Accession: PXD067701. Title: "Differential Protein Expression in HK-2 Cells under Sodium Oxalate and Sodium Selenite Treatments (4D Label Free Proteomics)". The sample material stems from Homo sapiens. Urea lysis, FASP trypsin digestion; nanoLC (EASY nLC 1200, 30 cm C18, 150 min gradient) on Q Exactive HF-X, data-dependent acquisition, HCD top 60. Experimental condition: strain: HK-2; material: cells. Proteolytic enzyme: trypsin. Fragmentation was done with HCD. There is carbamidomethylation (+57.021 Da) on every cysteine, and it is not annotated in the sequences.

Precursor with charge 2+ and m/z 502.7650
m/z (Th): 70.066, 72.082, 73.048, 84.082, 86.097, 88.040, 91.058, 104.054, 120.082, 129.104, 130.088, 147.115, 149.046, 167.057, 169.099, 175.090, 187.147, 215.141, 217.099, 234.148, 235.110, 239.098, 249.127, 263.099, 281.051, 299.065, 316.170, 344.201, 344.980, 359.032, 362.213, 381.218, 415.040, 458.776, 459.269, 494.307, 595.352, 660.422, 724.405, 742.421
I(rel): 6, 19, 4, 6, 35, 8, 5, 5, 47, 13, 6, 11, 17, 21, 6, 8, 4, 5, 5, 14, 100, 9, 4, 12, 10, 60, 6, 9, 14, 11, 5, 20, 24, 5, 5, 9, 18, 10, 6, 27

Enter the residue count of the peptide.
8 residues in total.

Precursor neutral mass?
By the relation M = (m/z − 1.00728) × 2, M is 1003.515 Da.

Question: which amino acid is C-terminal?
Lysine, i.e. K.

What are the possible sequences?
DFFTIFSK
Estimated confidence: near certain

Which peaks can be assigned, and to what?
a2 235.110, Imm-F 120.082, Imm-L/I 86.097, y6 742.421, y3 381.218, y5 595.352, y2 234.148, y1-H2O 129.104, y1 147.115, y4 494.307, internal FTI-H2O 344.201, a1 88.040, Imm-K-NH3 84.082, y1-NH3 130.088, y6-H2O 724.405, internal TI 215.141, internal FTI 362.213, internal TI-CO 187.147, internal FT 249.127

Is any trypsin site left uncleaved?
The peptide contains none.

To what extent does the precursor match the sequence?
The calculated m/z comes out at 502.7580, for an error of +13.9 ppm.

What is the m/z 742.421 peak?
Ion y6 is the peak at m/z 742.421: the last 6 residues (FTIFSK), charge 1+.